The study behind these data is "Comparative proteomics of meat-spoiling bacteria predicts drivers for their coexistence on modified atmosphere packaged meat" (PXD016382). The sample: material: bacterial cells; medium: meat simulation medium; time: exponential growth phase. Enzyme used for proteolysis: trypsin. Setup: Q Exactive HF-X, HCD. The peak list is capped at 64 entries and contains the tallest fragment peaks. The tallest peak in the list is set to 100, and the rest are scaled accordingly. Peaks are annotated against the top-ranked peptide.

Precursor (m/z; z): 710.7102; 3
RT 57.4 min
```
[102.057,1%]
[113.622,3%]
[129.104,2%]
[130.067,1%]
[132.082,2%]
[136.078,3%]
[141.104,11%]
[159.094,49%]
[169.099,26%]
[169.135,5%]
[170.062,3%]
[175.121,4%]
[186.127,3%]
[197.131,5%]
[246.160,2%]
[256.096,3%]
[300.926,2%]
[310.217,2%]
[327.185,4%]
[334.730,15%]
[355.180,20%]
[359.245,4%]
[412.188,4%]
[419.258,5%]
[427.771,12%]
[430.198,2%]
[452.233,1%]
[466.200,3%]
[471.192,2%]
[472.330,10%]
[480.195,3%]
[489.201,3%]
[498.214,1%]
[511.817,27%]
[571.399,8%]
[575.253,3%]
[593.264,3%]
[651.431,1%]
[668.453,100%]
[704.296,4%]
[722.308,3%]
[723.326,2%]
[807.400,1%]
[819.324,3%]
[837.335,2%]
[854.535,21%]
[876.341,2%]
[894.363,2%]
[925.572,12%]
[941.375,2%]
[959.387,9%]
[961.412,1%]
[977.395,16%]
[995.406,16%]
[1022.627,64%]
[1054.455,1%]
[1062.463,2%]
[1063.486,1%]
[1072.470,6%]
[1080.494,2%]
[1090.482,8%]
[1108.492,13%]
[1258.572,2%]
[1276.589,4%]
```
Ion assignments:
a1	102.057
imm(Y)	136.078
int(PA-CO)	141.104
imm(W)	159.094
int(PA)	169.099
int(PV-CO)	169.135
y1	175.121
int(GK)	186.127
int(PV)	197.131
y2	246.160
int(PVI)	310.217
y6^2+	334.730
int(PAW)	355.180
y3	359.245
b4-H2O	412.188
y7-NH3^2+	419.258
y7^2+	427.771
b4	430.198
int(PAWP)	452.233
y4	472.330
b9-H2O^2+	489.201
y9^2+	511.817
y5	571.399
b5-H2O	575.253
b5	593.264
y6-NH3	651.431
y6	668.453
b6-H2O	704.296
b6	722.308
b13-NH3^2+	723.326
b7-H2O	819.324
b7	837.335
y7	854.535
b8-H2O	876.341
b8	894.363
y8	925.572
b9-H2O	977.395
b9	995.406
y9	1022.627
a10	1080.494
b10-H2O	1090.482
b10	1108.492
b12-H2O	1258.572
b12	1276.589
Candidates:
1. EN(+0.98)GKYEDGTIPAWPVIIAR 95%
Mods: deamidation on N2; Theoretical neutral mass: 2129.0793 Da; Cleavages seen: 15 of 18; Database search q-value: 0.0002; Precursor neutral mass: 2129.109 Da; Residues whose order the peaks leave open: E1-K4